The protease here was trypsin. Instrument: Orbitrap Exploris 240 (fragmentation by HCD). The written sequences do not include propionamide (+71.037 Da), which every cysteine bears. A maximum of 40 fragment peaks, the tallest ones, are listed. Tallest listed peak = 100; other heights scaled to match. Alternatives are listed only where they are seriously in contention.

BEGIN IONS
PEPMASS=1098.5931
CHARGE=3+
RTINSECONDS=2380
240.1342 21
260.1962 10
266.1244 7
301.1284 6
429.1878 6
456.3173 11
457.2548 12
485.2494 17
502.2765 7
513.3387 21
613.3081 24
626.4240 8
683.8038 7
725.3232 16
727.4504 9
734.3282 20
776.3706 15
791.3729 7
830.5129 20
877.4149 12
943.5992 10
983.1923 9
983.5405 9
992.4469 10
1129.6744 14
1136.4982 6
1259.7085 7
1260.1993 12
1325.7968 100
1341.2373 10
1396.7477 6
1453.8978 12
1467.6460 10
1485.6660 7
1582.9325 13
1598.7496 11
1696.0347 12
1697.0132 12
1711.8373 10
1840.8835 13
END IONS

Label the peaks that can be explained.
ion	m/z
y2 +IK	260.1962
y4 +PV	456.3173
y5 +G	513.3387
y6 +L	626.4240
y8 +GF	830.5129
y9 +L	943.5992
y10 +W	1129.6744
y12 +PV	1325.7968
y13 +K	1453.8978
y13^2+	727.4504
y14 +E	1582.9325
y15 +L	1696.0347
y23^2+	1259.7085
y24^2+ +Y	1341.2373
b4	485.2494
b5 +Q	613.3081
b6 +Y	776.3706
b7 +T	877.4149
b8 +D	992.4469
b10 +GS	1136.4982
b13 +FTT	1485.6660
b14 +I	1598.7496
b15 +L	1711.8373
b16 +E	1840.8835
y25-17^2+	1396.7477
b12-18^2+	683.8038
b13-18	1467.6460
b13-18^2+	734.3282
b14-17^2+	791.3729
a4	457.2548
internal HQ	266.1244
internal YH	301.1284
internal YHQ	429.1878
y23^2+ iso1	1260.1993

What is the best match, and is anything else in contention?
1. ALYHQYTDGSFTTILEKPVWLGFLGPVIK (firm)

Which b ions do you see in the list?
b4, b5, b6, b7, b8, b10, b13, b14, b15 and b16.

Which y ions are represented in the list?
y2, y4, y5, y6, y8, y9, y10, y12, y13, y14, y15, y23 and y24.

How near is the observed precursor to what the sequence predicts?
m/z (calc) = 1098.5918; error = +1.2 ppm.

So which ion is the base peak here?
m/z 1325.7968 is y12: the last 12 residues (PVWLGFLGPVIK), charge 1+.